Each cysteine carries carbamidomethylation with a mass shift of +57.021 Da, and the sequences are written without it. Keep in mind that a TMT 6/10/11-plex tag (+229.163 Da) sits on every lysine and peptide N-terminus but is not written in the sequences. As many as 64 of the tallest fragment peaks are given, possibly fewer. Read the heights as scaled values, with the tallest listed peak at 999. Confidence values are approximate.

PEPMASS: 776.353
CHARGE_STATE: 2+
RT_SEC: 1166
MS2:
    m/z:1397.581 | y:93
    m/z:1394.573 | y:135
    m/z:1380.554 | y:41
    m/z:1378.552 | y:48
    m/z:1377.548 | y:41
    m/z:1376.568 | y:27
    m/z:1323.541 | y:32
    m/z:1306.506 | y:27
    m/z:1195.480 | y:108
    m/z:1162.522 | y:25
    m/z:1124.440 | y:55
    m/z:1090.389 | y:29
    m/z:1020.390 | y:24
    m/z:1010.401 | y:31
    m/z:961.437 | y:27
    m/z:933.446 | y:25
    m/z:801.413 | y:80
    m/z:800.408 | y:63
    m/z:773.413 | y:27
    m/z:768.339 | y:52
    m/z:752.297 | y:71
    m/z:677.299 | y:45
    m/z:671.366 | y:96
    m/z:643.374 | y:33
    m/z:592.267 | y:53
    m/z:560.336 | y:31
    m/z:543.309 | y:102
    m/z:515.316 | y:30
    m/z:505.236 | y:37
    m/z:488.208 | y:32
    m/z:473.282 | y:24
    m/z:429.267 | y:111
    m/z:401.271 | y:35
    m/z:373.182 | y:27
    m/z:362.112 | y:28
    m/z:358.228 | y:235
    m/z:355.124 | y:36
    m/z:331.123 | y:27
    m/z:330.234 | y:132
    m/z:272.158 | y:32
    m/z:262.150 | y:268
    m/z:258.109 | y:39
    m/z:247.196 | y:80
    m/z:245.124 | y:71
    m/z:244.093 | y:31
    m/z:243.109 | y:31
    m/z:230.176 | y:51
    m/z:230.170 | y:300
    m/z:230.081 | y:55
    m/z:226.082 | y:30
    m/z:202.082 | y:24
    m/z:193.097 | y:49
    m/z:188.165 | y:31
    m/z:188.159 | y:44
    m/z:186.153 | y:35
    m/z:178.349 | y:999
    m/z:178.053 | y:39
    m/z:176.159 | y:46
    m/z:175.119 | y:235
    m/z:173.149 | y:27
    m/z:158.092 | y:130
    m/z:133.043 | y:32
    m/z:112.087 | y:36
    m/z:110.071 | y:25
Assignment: QANQECSNESR
Confidence: 0.99
Lower-ranked matches: none found
Monoisotopic mass: 1550.6946 Da | Order not shown by the fragments: N8-E9
Identified fragments: 175.12: y1 +R; 262.15: y2 +S; 505.24: y4 +NE; 592.27: y5 +S; 752.30: y6 +C; 358.23: b1 +Q; 429.27: b2 +A; 543.31: b3 +N; 671.37: b4 +Q; 800.41: b5 +E; 158.09: y1-17; 245.12: y2-17; 373.18: y3-18; 488.21: y4-17; 330.23: a1; 401.27: a2; 515.32: a3; 643.37: a4; 331.12: int. SNE; 362.11: int. CSN; 112.09: imm. R-17; 133.04: imm. C(cam); 230.17: tag ion

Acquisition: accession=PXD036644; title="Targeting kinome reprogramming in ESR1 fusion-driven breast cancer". Species listed for the study: Homo sapiens and Mus musculus. Cryo-pulverized tumors lysed in 8M urea, LysC/trypsin digested, TMT11 labelled, high-pH RP fractionated (96 to 25 fractions); Fe-NTA phosphopeptide enrichment; Easy-nLC 1200 with Orbitrap Fusion Lumos, HCD. Sample conditions: material: patient-derived xenograft tumor; clinical group: ER-positive breast cancer; fraction: 04. The proteins underwent trypsin digestion. Fragmented by HCD.